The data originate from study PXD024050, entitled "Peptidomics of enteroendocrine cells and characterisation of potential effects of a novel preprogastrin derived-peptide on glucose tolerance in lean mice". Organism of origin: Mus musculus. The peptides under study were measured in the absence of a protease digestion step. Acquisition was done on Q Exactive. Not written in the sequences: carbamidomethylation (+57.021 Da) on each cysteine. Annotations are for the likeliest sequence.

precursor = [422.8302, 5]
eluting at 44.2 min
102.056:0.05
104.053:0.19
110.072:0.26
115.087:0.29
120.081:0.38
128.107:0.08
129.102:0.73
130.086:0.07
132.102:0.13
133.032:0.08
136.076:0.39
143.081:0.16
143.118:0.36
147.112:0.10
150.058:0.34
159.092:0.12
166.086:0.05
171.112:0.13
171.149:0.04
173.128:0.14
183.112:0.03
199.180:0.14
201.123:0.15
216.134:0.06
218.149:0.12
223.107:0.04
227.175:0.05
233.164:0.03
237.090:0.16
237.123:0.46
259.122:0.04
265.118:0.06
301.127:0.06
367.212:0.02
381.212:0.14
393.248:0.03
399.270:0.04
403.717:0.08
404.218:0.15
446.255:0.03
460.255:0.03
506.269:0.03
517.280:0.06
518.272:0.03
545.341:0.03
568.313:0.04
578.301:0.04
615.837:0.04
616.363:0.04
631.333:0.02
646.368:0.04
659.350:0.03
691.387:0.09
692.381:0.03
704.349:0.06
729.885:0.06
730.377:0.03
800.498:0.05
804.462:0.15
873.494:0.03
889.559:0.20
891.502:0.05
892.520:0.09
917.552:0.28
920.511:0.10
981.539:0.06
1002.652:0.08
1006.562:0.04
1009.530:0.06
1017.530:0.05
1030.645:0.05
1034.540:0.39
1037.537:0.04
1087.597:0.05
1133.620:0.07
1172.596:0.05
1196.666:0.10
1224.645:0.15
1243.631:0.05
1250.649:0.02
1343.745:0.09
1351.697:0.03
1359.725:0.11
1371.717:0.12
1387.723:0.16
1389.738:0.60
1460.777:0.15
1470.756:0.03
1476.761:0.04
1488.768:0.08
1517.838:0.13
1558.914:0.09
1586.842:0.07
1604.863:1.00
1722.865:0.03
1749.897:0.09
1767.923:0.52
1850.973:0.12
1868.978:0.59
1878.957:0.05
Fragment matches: 110.072 is immonium H, 115.087 is a2, 120.081 is immonium F, 129.102 is y1-H2O, 130.086 is y1-NH3, 136.076 is immonium Y, 143.081 is b2, 143.118 is int AV-CO, 147.112 is y1, 159.092 is immonium W, 171.112 is int AV, 201.123 is y2-NH3, 216.134 is int SK, 218.149 is y2, 237.123 is int TY-CO, 265.118 is int TY, 301.127 is int HY, 381.212 is y3, 518.272 is y4, 704.349 is y5, 1371.717 is y11-H2O, 1389.738 is y11, 1517.838 is y12, 1586.842 is y13-H2O, 1604.863 is y13, 1767.923 is y14, 1850.973 is y15-H2O, 1868.978 is y15
Proposed peptides:
#1 AAVTYSKPRLATFWHYAK (99%)
Mods: none; Monoisotopic mass: 2109.1160 Da; Mass error: -0.6 ppm; Intensity explained: 56%; Bonds covered: 11 of 17; Protein: ATP synthase F(0) complex subunit g, mitochondrial (Atp5mg, Q9CPQ8); Residues: 18-35; Taxon: Mus musculus; Measured neutral mass: 2109.115 Da; Residues the ladder does not order: P8-F13